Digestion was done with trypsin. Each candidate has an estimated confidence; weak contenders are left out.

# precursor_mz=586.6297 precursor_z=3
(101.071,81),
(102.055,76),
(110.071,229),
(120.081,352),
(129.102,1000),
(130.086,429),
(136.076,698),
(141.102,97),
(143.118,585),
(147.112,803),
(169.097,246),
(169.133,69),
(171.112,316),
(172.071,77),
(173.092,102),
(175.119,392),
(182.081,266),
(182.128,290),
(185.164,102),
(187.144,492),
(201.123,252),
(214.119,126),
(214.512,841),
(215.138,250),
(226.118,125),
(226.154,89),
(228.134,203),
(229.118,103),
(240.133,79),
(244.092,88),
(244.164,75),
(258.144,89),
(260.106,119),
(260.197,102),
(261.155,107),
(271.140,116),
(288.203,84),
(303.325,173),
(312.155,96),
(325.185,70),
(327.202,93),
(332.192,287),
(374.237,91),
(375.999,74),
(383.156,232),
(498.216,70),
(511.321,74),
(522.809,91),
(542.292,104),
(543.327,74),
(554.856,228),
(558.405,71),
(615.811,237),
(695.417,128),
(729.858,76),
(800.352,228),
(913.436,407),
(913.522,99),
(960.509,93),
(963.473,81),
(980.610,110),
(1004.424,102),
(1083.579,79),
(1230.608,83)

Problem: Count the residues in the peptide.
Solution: Residue count: 16.

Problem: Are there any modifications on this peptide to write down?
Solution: Yes, it bears oxidation on M6.

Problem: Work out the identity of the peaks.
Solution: imm. E (102.055), imm. H (110.071), y1-H2O (129.102), y1-NH3 (130.086), a2 (143.118), y1 (147.112), b2 (171.112), y2 (261.155), y3 (332.192), y10^2+ (542.292), y11^2+ (615.811), y6 (695.417), y13^2+ (729.858), y10 (1083.579), y11 (1230.608)

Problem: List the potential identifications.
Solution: VAEDIM[Oxidation]DSSVHLIANK [99%]

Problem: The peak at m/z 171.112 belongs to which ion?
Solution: The peak at m/z 171.112 comes from b2, that is, the first 2 residues (VA), charge 1+.